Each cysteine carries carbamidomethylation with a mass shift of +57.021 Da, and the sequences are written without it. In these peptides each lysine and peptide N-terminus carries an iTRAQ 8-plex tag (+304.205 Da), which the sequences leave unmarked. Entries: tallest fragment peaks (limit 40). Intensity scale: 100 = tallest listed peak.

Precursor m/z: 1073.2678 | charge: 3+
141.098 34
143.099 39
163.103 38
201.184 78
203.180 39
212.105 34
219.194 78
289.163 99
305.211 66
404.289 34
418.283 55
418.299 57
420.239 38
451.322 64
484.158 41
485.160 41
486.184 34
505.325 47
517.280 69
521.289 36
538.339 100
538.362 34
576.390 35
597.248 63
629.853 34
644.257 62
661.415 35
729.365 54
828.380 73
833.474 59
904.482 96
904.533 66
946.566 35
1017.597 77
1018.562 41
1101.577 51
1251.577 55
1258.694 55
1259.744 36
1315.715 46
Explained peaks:
289.163  y2
517.280  y4
729.365  y6
1258.694  y8
629.853  y8++
418.299  b1
505.325  b2
661.415  b4
1017.597  b7
305.211  whole tag
Rank 1: LSVGQDLPPNYGDWLPKPDLDNR (prob. 90%)
Formula: C131[13C]14H225N37[15N]2O43
Calculated monoisotopic mass: 3216.7029 Da
Precursor mass error: +24.4 ppm
Matched intensity: 28%
Measured neutral mass: 3216.782 Da

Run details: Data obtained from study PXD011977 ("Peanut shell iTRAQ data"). Sample species: Arachis hypogaea. Proteomic identification and quantitation of peanut shells under different treatment conditions. Samples were iTRAQ-labelled, pooled into two multiplexed sets, and each set was separated into high-pH reversed-phase fractions analysed by LC-MS/MS. Recorded for this sample: run type: fraction series; material: shell; extract: high-pH reversed-phase peptide fraction; itraq channels: mixed treatment conditions. The sample was digested using trypsin. Measurements were performed with TripleTOF 5600 as the instrument.